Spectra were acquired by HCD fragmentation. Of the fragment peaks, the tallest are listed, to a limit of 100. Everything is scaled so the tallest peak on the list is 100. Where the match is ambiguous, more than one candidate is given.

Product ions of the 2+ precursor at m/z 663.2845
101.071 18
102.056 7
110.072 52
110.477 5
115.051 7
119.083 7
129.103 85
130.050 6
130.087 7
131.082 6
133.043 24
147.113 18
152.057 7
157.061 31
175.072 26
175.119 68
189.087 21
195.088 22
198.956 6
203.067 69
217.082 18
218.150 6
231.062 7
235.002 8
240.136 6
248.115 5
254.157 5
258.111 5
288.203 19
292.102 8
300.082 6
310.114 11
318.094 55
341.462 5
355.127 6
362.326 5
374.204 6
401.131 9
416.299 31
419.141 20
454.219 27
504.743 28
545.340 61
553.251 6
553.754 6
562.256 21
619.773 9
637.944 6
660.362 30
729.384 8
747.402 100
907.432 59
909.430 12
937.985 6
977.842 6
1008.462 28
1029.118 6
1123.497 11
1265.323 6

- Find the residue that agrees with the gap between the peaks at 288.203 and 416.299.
  For a gap of 128.096, the match is lysine (K), with residue mass 128.095.

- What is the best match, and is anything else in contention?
  1. SDDTC[Carbamidomethyl]SDEKIR | 0.99

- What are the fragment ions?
  747.40 [y6]; 203.07 [b2]; 175.12 [y1]; 545.34 [y4]; 907.43 [y7]; 318.09 [b3]; 416.30 [y3]; 660.36 [y5]; 504.74 [y8 2+]; 454.22 [y7 2+]; 175.07 [a2]; 133.04 [imm. C(cam)]; 189.09 [internal-DT-CO]; 562.26 [y9 2+]; 419.14 [b4]; 288.20 [y2]; 217.08 [internal-DT]; 1123.50 [y9]; 619.77 [y10 2+]; 401.13 [b4-H2O]; 729.38 [y6-H2O]; 231.06 [internal-DD]; 102.06 [imm. E]; 300.08 [b3-H2O]; 374.20 [y6 2+]; 553.75 [y9-H2O 2+ 13C]; 553.25 [y9-H2O 2+]